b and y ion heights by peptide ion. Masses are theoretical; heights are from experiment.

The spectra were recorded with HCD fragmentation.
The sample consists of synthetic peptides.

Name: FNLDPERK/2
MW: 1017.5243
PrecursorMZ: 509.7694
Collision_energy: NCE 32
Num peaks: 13
147.113 3 y1
262.119 55 b2
265.158 6 y4^2
303.214 7 y2
375.203 4 b3
379.214 4 y6^2
432.257 1 y3
436.235 9 y7^2
490.230 5 b4
529.309 100 y4
644.336 26 y5
757.420 29 y6
871.463 10 y7

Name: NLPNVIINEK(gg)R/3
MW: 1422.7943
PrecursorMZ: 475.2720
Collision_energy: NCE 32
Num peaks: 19
175.119 9 y1
228.134 19 b2
325.187 3 b3
330.675 1 y4^2
387.217 2 y5^2
417.257 20 y2
439.230 3 b4
443.759 2 y6^2
493.293 3 y7^2
538.298 14 b5
546.299 14 y3
550.315 2 y8^2
598.841 20 y9^2
651.382 4 b6
660.342 78 y4
773.426 100 y5
886.510 68 y6
985.579 29 y7
1099.622 19 y8

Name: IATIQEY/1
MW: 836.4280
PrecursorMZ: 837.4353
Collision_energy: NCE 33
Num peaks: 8
182.081 71 y1
185.128 43 b2
286.176 100 b3
311.124 6 y2
399.260 16 b4
439.182 19 y3
527.319 9 b5
656.361 12 b6

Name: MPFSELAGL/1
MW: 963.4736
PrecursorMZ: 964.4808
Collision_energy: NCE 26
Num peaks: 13
189.123 1 y2
229.101 5 b2
260.160 2 y3
373.245 5 y4
376.169 24 b3
463.201 16 b4
502.287 2 y5
589.319 7 y6
592.244 69 b5
705.328 98 b6
736.388 3 y7
776.365 100 b7
833.386 37 b8

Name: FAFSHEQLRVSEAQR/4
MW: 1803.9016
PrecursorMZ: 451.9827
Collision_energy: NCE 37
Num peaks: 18
175.119 27 y1
219.113 14 b2
303.178 1 y2
374.215 15 y3
423.233 2 y7^2
451.573 45 y11^3
479.775 6 y8^2
480.583 21 y12^3
503.257 6 y4
529.606 7 y13^3
543.804 39 y9^2
553.285 2 y14^3
590.289 17 y5
608.326 100 y10^2
676.855 42 y11^2
689.358 14 y6
720.371 66 y12^2
793.905 5 y13^2

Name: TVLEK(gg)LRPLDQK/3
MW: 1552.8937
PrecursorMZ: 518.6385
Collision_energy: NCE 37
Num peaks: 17
147.113 52 y1
201.123 94 b2
275.171 77 y2
343.198 3 b5^2
390.198 19 y3
435.264 3 y7^2
503.282 4 y4
556.333 35 y8^2
600.335 44 y5
620.854 42 y9^2
677.396 100 y10^2
704.401 3 b11^2
726.930 5 y11^2
756.436 29 y6
869.520 49 y7
1111.658 30 y8
1240.701 13 y9

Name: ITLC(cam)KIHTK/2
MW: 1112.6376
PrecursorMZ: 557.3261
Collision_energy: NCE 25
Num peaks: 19
147.113 26 y1
215.139 51 b2
248.160 42 y2
385.219 26 y3
393.718 6 y6^2
433.749 4 b7^2
450.260 77 y7^2
484.273 9 b8^2
488.254 9 b4
498.303 11 y4
500.784 100 y8^2
616.349 6 b5
626.398 19 y5
729.433 19 b6
786.429 51 y6
866.492 32 b7
899.513 60 y7
967.539 11 b8
1000.561 11 y8